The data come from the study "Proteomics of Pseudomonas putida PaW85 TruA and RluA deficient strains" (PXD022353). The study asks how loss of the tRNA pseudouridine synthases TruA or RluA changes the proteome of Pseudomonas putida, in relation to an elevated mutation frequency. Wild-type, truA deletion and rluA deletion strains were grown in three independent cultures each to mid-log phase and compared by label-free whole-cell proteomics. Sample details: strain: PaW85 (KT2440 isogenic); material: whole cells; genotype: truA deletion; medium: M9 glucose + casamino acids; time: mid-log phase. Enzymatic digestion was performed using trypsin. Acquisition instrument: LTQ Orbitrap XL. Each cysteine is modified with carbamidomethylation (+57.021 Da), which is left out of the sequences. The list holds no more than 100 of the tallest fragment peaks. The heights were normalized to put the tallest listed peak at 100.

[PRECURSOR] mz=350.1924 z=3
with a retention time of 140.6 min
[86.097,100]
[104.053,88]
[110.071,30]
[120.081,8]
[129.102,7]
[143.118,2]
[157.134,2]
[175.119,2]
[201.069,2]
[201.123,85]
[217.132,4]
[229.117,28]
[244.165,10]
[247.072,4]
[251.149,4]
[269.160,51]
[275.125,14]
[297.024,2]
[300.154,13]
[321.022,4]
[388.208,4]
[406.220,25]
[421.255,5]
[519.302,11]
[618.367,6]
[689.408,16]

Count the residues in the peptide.
9 residues long.

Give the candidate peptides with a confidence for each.
* MDLAVIHHL (confidence 99%)

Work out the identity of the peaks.
- 269.160: y2
- 406.220: y3
- 519.302: y4
- 618.367: y5
- 689.408: y6
- 247.072: b2
- 251.149: y2-H2O
- 388.208: y3-H2O
- 201.123: int(DL-CO)
- 229.117: int(DL)
- 275.125: int(HH)
- 300.154: int(DLA)
- 421.255: int(AVIH)
- 86.097: imm(L/I)
- 104.053: imm(M)
- 110.071: imm(H)

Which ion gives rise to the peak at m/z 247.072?
The signal at m/z 247.072 is annotated b2: the first 2 residues (MD), charge 1+.